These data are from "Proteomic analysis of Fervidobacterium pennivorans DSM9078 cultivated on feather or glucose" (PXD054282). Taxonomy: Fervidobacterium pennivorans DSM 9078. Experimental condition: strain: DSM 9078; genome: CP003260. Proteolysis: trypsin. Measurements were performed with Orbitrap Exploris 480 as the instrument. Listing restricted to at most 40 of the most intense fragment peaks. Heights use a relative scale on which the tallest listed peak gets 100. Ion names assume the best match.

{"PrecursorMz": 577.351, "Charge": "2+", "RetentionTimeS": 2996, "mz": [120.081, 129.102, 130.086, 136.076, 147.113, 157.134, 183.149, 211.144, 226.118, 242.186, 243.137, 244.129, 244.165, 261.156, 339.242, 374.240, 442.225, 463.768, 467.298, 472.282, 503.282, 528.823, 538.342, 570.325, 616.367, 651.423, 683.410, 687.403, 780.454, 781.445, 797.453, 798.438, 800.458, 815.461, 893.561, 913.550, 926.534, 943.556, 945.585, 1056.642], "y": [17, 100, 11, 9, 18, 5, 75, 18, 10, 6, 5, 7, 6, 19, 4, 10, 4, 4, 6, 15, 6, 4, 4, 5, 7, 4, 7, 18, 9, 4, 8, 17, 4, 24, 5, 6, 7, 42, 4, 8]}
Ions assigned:
129.102	y(1)-H2O
130.086	y(1)-NH3
147.113	y(1)
183.149	a(2)
211.144	b(2)
242.186	int. IK
244.129	y(2)-NH3
261.156	y(2)
339.242	b(3)
374.240	y(3)
463.768	y(8)-NH3^2+
467.298	b(4)
472.282	y(8)^2+
503.282	y(4)
528.823	y(9)^2+
616.367	y(5)
651.423	b(6)
687.403	y(6)
780.454	b(7)
797.453	y(7)-H2O
798.438	y(7)-NH3
815.461	y(7)
926.534	y(8)-NH3
943.556	y(8)
1056.642	y(9)
Top hit: PIKQALELNK
P(correct): 99%
Elemental formula: C52H92N14O15; Calculated mass: 1152.6867 Da; Cleavages seen: 9 of 9; Protein's organism: Fervidobacterium pennivorans; Measured neutral mass: 1152.687 Da; Termini: one end was not made by the enzyme